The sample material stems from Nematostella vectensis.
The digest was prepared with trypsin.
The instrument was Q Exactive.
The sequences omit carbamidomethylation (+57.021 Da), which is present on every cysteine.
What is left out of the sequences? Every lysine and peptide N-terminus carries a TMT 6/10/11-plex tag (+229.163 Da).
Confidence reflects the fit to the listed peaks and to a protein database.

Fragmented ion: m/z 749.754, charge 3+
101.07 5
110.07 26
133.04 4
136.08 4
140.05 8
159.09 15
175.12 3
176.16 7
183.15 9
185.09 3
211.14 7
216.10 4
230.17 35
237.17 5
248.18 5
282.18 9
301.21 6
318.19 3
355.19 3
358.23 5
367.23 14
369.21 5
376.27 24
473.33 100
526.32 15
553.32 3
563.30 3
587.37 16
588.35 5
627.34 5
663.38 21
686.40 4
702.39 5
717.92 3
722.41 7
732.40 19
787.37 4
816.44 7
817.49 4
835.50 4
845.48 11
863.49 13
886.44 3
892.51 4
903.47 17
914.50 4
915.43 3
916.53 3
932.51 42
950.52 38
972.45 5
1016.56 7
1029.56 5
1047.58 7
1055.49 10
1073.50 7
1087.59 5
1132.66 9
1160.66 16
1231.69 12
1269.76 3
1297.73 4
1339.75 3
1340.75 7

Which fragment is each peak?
{"376.27": "y1", "473.33": "y2", "237.17": "y2(2+)", "587.37": "y3", "702.39": "y4", "816.44": "y5", "903.47": "y6", "1016.56": "y7", "1087.59": "y8", "1297.73": "y10", "301.21": "b1", "526.32": "b3", "663.38": "b4", "863.49": "b6", "950.52": "b7", "1047.58": "b8", "1160.66": "b9", "1231.69": "b10", "886.44": "y6-17", "732.40": "b5-18", "845.48": "b6-18", "932.51": "b7-18", "1029.56": "b8-18", "835.50": "a6", "1132.66": "a9", "183.15": "internal PL-28", "185.09": "internal SP", "211.14": "internal PL", "282.18": "internal PLA", "369.21": "internal SPLA", "101.07": "imm(Q)", "110.07": "imm(H)", "230.17": "intact tag"}

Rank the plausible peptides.
APQHSLSPLALSNDNPK, probability 0.99

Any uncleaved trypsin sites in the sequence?
No missed sites.

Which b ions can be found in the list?
b1, b3, b4, b6, b7, b8, b9 and b10.

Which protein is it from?
Ciliary microtubule inner protein 2A-C-like domain-containing protein (NEMVEDRAFT_v1g219959, A7SZG1), residues 179 to 195.